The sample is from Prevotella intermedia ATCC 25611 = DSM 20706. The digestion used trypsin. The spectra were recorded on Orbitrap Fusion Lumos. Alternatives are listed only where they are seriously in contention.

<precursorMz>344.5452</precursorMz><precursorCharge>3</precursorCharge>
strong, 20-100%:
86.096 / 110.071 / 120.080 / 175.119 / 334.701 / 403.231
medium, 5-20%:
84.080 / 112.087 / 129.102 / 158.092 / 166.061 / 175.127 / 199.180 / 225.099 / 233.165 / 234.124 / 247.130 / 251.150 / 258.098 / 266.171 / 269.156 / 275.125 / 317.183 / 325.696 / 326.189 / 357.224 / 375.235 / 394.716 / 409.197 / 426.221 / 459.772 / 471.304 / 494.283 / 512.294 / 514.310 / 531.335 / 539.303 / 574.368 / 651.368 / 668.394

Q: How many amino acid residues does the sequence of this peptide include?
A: 8 residues in total.

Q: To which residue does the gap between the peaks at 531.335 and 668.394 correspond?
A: Observed difference: 137.059. Matching residue: histidine (H). Residue mass: 137.059.

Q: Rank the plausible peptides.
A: LLHHSIRR, 0.99

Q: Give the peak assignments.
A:
175.119 → y1
531.335 → y4
266.171 → y4^2
668.394 → y5
334.701 → y5^2
403.231 → y6^2
269.156 → y6^3
459.772 → y7^2
251.150 → b4^2
158.092 → y1-NH3
514.310 → y4-NH3
651.368 → y5-NH3
325.696 → y5-H2O^2
326.189 → y5-NH3^2
394.716 → y6-NH3^2
199.180 → a2
225.099 → int HS
247.130 → int HH-CO
275.125 → int HH
357.224 → int SIR
494.283 → int HSIR
86.096 → imm. L/I
110.071 → imm. H
112.087 → imm. R-NH3